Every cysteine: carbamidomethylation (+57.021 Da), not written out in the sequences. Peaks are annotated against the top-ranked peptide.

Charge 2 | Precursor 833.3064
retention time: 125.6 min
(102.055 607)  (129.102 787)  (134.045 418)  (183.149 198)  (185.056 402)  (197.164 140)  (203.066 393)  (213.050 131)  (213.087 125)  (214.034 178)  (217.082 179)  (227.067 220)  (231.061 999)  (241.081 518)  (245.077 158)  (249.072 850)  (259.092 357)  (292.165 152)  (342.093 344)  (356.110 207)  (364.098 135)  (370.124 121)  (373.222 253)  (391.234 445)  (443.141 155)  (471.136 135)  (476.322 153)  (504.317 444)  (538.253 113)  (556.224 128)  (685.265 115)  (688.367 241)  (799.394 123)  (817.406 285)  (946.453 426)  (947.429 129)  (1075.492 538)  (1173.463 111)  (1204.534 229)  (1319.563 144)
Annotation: 102.055 (imm. E) | 134.045 (y1+) | 217.082 (internal-DE-CO) | 227.067 (internal-DE-H2O) | 231.061 (y2-H2O+) | 241.081 (internal-EE-H2O) | 245.077 (internal-DE) | 249.072 (y2+) | 259.092 (internal-EE) | 292.165 (b2+) | 364.098 (y3+) | 373.222 (b3-H2O+) | 391.234 (b3+) | 476.322 (a4+) | 504.317 (b4+) | 538.253 (b9-H3PO4++) | 688.367 (b6-H3PO4+) | 817.406 (b7-H3PO4+) | 946.453 (b8-H3PO4+) | 1075.492 (b9-H3PO4+) | 1173.463 (b9+) | 1204.534 (b10-H3PO4+) | 1319.563 (b11-H3PO4+)
Likeliest peptide: KYVIS(ph)DEEEEDDD [99%]
Mods: phosphorylation on S5
Formula: C65H97N14O35P
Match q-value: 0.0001
From protein: RNA polymerase-associated protein LEO1 (LEO1, Q8WVC0)
Residues: 654-666
Observed mass: 1664.598 Da

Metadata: The sample was prepared from Homo sapiens. Experimental condition: health: multiple myeloma; strain: AMO-1; extract: phosphopeptide enrichment (Fe3+-IMAC). Protease used: trypsin. Mass spectrometer: Q Exactive Plus. Fragmentation method: HCD.